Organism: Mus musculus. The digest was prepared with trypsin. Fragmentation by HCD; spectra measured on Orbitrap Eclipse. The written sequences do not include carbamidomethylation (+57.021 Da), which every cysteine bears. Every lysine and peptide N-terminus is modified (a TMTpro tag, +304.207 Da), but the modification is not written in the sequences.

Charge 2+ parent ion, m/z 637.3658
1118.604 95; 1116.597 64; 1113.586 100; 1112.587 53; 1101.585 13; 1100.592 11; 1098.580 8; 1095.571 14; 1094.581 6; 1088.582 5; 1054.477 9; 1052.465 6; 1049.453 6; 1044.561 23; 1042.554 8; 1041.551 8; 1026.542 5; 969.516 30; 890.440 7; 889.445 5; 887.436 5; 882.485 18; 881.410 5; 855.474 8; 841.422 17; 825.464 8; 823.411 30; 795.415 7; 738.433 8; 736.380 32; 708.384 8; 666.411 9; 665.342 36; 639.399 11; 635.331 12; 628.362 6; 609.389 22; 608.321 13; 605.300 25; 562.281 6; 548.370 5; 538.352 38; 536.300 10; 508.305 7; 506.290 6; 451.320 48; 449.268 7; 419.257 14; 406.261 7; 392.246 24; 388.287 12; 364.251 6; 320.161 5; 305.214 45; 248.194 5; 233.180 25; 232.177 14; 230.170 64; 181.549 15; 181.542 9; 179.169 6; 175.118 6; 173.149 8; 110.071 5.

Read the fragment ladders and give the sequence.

Precursor m/z 637.3658 at 2+ works out to 1272.717 Da neutral mass.

Reading from the C-terminal end, the y series starts at water plus a proton (19.018):
y1 451.320: +432.302 = K(+304.21)
y2 538.352: +87.032 = S
y3 609.389: +71.037 = A
y4 738.433: +129.044 = E
y5 825.464: +87.031 = S
y6 882.485: +57.021 = G
Final y -> MH+: 391.24 = S with the terminal +304.21

The b series is read from the N-terminus and starts from a proton (1.007):
b1 392.246: +391.239 = S with the terminal +304.21
b2 449.268: +57.022 = G
b3 536.300: +87.032 = S
b4 665.342: +129.042 = E
b5 736.380: +71.038 = A
b6 823.411: +87.031 = S
Step from the final b ion to the whole peptide (MH+ - H2O): 432.30 = K(+304.21)

The matched peptide is SGSEASK, calculated mass 1272.717 Da.

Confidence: high, 99%
Matched peaks:
m/z 305.214: intact tag
m/z 364.251: a1
m/z 392.246: b1
m/z 449.268: b2
m/z 451.320: y1
m/z 508.305: a3
m/z 536.300: b3
m/z 538.352: y2
m/z 609.389: y3
m/z 628.362: precursor-H2O²⁺
m/z 665.342: b4
m/z 708.384: a5
m/z 736.380: b5
m/z 738.433: y4
m/z 795.415: a6
m/z 823.411: b6
m/z 825.464: y5
m/z 882.485: y6